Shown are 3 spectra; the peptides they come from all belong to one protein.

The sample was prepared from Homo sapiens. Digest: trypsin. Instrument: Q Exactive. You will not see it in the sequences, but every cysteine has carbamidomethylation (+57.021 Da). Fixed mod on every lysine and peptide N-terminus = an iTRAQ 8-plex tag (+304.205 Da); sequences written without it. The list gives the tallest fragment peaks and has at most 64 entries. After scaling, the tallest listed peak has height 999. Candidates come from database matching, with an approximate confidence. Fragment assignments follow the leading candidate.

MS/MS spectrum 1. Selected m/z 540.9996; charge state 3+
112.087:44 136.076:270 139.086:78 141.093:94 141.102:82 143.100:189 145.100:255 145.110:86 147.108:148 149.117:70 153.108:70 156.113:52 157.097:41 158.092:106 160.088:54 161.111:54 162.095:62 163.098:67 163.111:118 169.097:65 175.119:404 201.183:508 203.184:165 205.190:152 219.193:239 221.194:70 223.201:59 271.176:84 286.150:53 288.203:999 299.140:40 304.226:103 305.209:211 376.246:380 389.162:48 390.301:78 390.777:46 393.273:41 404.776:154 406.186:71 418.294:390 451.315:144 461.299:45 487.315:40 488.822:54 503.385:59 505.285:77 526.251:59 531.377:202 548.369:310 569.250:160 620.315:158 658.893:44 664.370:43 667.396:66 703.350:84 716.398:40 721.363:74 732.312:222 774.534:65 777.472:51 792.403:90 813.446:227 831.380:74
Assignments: {"175.119": "y1", "288.203": "y2", "716.398": "y6", "813.446": "y7", "376.246": "b1", "404.776": "b2 2+", "488.822": "b4 2+", "667.396": "b7 2+", "158.092": "y1-NH3", "271.176": "y2-NH3", "658.893": "b7-NH3 2+", "526.251": "internal-PALED", "112.087": "immonium R-NH3"}
Sequence: AKPALEDLR (high)
Further peaks fit a co-eluting peptide: AEDTAVYYCAR, 3+, precursor 541.60. Ions: y3 406.186, y4 569.250, b3 620.315, b4 721.363, y5 732.312, b5 792.403, y6 831.380

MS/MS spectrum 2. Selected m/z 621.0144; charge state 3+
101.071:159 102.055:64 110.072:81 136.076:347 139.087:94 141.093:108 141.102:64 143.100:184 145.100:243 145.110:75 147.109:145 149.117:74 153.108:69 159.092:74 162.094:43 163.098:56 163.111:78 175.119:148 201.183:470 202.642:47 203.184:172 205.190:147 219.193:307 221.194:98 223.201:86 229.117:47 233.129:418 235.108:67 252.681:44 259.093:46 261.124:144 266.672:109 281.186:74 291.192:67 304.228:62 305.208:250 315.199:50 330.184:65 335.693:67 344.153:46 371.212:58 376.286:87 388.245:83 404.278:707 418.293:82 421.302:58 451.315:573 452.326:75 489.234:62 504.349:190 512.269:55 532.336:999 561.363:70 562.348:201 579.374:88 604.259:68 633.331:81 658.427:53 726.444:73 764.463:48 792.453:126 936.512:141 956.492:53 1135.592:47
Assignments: {"451.315": "y1", "579.374": "y2", "726.444": "y3", "956.492": "y5", "404.278": "b1", "532.336": "b2", "792.453": "b4", "1135.592": "b7", "561.363": "y2-H2O", "562.348": "y2-NH3", "376.286": "a1", "489.234": "internal-PYLD", "604.259": "internal-PYLDD", "101.071": "immonium Q", "136.076": "immonium Y", "305.208": "tag ion"}
Sequence: VQPYLDDFQK (high)

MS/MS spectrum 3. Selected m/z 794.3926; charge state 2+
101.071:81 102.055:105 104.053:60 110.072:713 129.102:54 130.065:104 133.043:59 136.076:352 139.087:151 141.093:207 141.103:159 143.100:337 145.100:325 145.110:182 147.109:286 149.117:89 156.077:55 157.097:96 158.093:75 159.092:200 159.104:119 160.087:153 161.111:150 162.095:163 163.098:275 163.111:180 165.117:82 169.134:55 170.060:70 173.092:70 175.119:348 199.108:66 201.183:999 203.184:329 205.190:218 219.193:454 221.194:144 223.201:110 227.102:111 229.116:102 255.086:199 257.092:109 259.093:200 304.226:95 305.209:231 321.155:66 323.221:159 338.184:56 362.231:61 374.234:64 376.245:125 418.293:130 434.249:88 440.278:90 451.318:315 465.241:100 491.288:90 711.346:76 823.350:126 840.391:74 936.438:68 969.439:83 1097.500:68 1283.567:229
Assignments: {"175.119": "y1", "338.184": "y2", "711.346": "y5", "840.391": "y6", "969.439": "y7", "1097.500": "y8", "491.288": "b1", "158.093": "y1-NH3", "321.155": "y2-NH3", "823.350": "y6-NH3", "101.071": "immonium Q", "102.055": "immonium E", "104.053": "immonium M", "136.076": "immonium Y", "159.092": "immonium W"}
Sequence: WQEEMELYR (high)

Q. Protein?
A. Apolipoprotein A-I (APOA1, P02647).

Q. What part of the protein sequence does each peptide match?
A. VQPYLDDFQK (121-130), WQEEMELYR (132-140), AKPALEDLR (231-239).

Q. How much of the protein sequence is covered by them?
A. 28 of 267 residues, which is 10%.